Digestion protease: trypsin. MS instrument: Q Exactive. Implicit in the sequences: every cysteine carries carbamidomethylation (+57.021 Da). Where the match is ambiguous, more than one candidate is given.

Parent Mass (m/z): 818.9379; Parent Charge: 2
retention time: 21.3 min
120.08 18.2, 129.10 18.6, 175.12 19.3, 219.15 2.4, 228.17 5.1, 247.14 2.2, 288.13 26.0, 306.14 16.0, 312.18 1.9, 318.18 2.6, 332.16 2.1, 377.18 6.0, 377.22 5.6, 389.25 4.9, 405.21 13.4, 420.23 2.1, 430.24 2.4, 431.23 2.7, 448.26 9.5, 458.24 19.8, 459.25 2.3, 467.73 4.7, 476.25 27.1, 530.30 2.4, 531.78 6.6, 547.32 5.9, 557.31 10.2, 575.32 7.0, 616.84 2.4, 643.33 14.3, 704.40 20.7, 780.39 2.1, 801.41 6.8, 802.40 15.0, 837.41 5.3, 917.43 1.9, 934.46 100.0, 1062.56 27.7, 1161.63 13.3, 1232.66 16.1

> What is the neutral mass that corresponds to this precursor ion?
Multiplying (m/z − 1.00728) by 2 gives a neutral mass of 1635.861 Da.

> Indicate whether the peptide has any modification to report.
No, none.

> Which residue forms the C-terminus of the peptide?
Arginine, symbol R.

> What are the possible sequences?
GTFVAVKPGHPAYHR
Est. probability: 99%
Could also be: none

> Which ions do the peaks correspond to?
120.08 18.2 [immonium F], 129.10 18.6 [n/a], 175.12 19.3 [y1], 219.15 2.4 [internal FV-CO], 228.17 5.1 [internal VK], 247.14 2.2 [internal FV], 288.13 26.0 [b3-H2O], 306.14 16.0 [b3], 312.18 1.9 [y2], 318.18 2.6 [internal FVA], 332.16 2.1 [internal PAY], 377.18 6.0 [n/a], 377.22 5.6 [a4], 389.25 4.9 [n/a], 405.21 13.4 [b4], 420.23 2.1 [internal KPGH], 430.24 2.4 [n/a], 431.23 2.7 [n/a], 448.26 9.5 [a5], 458.24 19.8 [b5-H2O], 459.25 2.3 [n/a], 467.73 4.7 [y8(2+)], 476.25 27.1 [b5], 530.30 2.4 [n/a], 531.78 6.6 [y9(2+)], 547.32 5.9 [a6], 557.31 10.2 [b6-H2O], 575.32 7.0 [b6], 616.84 2.4 [y11(2+)], 643.33 14.3 [y5], 704.40 20.7 [n/a], 780.39 2.1 [y6], 801.41 6.8 [n/a], 802.40 15.0 [n/a], 837.41 5.3 [y7], 917.43 1.9 [y8-NH3], 934.46 100.0 [y8], 1062.56 27.7 [y9], 1161.63 13.3 [y10], 1232.66 16.1 [y11]